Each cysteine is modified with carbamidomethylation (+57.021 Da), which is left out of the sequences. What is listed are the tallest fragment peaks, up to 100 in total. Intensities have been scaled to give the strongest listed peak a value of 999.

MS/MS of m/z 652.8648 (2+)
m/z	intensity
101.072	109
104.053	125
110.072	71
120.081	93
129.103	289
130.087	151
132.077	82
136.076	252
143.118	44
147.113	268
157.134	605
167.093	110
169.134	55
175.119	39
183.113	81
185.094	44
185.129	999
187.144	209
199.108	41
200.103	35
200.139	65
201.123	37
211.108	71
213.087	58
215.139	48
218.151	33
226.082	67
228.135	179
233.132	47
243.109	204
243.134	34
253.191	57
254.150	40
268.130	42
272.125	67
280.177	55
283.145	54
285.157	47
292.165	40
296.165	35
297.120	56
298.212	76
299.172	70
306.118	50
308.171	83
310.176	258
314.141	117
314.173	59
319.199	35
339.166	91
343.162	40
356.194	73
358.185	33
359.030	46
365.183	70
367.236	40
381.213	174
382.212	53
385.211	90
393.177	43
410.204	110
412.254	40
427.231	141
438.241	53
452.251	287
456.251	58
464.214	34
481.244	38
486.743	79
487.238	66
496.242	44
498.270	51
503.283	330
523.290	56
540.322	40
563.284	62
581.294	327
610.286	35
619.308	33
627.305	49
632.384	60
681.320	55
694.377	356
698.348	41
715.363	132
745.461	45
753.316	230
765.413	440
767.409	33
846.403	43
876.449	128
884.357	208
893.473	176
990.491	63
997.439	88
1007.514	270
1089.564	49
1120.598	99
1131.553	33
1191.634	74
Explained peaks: [(101.07, "immonium Q"), (129.10, "y1-H2O+"), (130.09, "y1-NH3+"), (136.08, "immonium Y"), (147.11, "y1+"), (157.13, "a2+"), (185.13, "b2+"), (200.10, "int. QA"), (200.14, "int. LN-CO"), (215.14, "int. IE-CO"), (228.14, "int. LN"), (243.11, "int. NQ"), (243.13, "int. IE"), (272.13, "int. EAA"), (292.17, "y2-H2O+"), (298.21, "b3+"), (299.17, "int. ALN"), (310.18, "y2+"), (314.17, "int. AIE"), (356.19, "int. LNQ"), (381.21, "y3+"), (385.21, "int. AIEA"), (412.25, "b4+"), (427.23, "int. ALNQ"), (452.25, "y4+"), (523.29, "b5-NH3+"), (563.28, "y5-H2O+"), (581.29, "y5+"), (694.38, "y6+"), (765.41, "y7+"), (876.45, "y8-NH3+"), (893.47, "y8+"), (990.49, "y9-NH3+"), (1007.51, "y9+"), (1120.60, "y10+"), (1191.63, "y11+")]
Likeliest peptide: IALNQAIEAAYK - high
Modifications: none; Elemental formula: C59H97N15O18; Cleavages seen: 11 of 11; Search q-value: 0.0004; Stretches of unproven order: none

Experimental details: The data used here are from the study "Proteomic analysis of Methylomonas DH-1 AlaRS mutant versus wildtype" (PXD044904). The sample was obtained from Methylomonas sp. The study asks why a single-point mutation (L219M) in alanyl-tRNA synthetase raises lactate tolerance in the methanotroph Methylomonas sp. DH-1. Whole-cell proteomes of strains carrying wild-type AlaRS or AlaRS L219M were compared under normal growth and lactate stress. Sample details: strain: DH-1; material: cells; medium: nitrate mineral salts medium with 20% methane. The peptides come from proteins digested with trypsin. MS instrument: Q Exactive Plus | fragmentation: HCD.